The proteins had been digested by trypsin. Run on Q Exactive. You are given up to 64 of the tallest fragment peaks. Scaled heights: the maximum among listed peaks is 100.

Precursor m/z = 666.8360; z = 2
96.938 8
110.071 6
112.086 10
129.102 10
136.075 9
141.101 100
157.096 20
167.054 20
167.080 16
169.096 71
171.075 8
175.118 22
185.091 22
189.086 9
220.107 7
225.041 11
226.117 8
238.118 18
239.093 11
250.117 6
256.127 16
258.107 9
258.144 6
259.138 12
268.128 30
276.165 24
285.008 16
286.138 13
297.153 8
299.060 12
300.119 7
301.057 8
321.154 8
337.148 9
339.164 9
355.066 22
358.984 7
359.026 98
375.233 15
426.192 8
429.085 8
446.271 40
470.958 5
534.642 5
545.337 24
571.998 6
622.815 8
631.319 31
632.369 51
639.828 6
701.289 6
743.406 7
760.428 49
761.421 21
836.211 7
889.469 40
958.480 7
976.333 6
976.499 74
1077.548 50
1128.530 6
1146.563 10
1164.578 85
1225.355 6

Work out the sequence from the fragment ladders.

The precursor m/z of 666.8360 at charge 2+ translates to a neutral mass of 1331.657 Da.

y series, C-terminal end first, starting from the mass of water plus a proton (19.018):
y1 175.118: +156.100 = R
y2 276.165: +101.047 = T
y3 375.233: +99.068 = V
y4 446.271: +71.038 = A
y5 545.337: +99.066 = V
y6 632.369: +87.032 = S
y7 760.428: +128.059 = Q
y8 889.469: +129.041 = E
y9 976.499: +87.030 = S
y10 1077.548: +101.049 = T
y11 1164.578: +87.030 = S
What is left from the last y ion to MH+: 168.09 = a gap (could be A + P, in either order)

b ladder, read from the N-terminal end, beginning with a proton (1.007):
b2 169.096: +168.089 = a gap (could be A + P, in either order)
b3 256.127: +87.031 = S

Reading, N- to C-terminus: <168.089>STSEQSVAVTR (unresolved stretches are given as masses).

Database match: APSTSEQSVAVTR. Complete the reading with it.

The gap of 168.089 is AP, calculated 168.090.
The whole peptide comes to 1331.668 Da, against 1331.657 measured.

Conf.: confident
Fragment assignments: 141.101 [a2]; 1164.578 [y11]; 976.499 [y9]; 169.096 [b2]; 632.369 [y6]; 1077.548 [y10]; 760.428 [y7]; 446.271 [y4]; 889.469 [y8]; 631.319 [y12++]; 268.128 [internal-PST-H2O]; 276.165 [y2]; 545.337 [y5]; 185.091 [internal-PS]; 175.118 [y1]; 157.096 [internal-PS-CO]; 238.118 [b3-H2O]; 167.080 [internal-PS-H2O]; 256.127 [b3]; 375.233 [y3]; 286.138 [internal-PST]; 259.138 [y2-NH3]; 112.086 [imm R-NH3]; 1146.563 [y11-H2O]; 189.086 [internal-ST]; 339.164 [b4-H2O]; 258.107 [internal-EQ]; 171.075 [internal-ST-H2O]; 426.192 [b5-H2O]; 743.406 [y7-NH3]; 258.144 [internal-SVA]